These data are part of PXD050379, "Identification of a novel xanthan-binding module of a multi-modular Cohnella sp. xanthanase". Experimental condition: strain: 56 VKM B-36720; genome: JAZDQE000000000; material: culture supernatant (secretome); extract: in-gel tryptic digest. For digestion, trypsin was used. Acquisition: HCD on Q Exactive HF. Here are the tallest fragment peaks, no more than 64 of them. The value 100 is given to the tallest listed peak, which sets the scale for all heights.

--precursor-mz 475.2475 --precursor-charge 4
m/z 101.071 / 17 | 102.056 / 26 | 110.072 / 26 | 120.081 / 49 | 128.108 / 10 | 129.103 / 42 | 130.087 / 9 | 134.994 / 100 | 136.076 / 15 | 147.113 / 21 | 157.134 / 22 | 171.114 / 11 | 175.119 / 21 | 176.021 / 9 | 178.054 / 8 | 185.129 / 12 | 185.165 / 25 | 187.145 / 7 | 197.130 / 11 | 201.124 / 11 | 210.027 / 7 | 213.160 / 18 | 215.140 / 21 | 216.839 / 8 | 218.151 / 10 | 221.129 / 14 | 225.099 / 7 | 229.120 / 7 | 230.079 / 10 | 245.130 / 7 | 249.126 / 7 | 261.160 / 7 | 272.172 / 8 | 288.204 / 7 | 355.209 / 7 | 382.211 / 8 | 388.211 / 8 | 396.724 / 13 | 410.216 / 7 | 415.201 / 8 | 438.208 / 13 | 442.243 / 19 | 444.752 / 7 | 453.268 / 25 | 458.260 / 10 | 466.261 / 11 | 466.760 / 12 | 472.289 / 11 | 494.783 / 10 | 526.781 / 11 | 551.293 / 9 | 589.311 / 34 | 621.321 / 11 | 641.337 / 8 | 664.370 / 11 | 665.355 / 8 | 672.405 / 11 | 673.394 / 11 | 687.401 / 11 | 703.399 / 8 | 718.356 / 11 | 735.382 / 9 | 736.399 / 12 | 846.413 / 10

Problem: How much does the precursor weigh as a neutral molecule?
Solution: It comes to 1896.961 Da, via (m/z − 1.00728) × 4.

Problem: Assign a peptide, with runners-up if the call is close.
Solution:
  GKDHLLQLM(+15.99)QEFSHAK, probability 0.99

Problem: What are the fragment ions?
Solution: 120.08 is immonium F | 129.10 is y1-H2O+ | 589.31 is y5+ | 102.06 is immonium E | 110.07 is immonium H | 453.27 is b8++ | 147.11 is y1+ | 442.24 is y4+ | 101.07 is immonium Q | 438.21 is b4+ | 396.72 is b7++ | 664.37 is b6+ | 526.78 is b9++ | 201.12 is y2-NH3+ | 718.36 is y6+ | 218.15 is y2+ | 846.41 is y7+ | 130.09 is y1-NH3+ | 551.29 is b5+ | 388.21 is b7-NH3++ | 415.20 is y7-NH3++ | 410.22 is a4+ | 355.21 is y3+ | 444.75 is b8-NH3++

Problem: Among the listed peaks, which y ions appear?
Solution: y1, y2, y3, y4, y5, y6 and y7.

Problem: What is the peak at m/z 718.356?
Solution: It is y6+ at m/z 718.356: the last 6 residues (EFSHAK), charge 1+.

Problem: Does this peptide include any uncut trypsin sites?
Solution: 1 missed: after K2.

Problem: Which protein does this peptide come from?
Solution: Stage IV sporulation protein A (DFP98_13319, A0A3D9IA66, Cohnella phaseoli), residues 332 to 347; the same sequence is also encoded elsewhere (other genes: 1).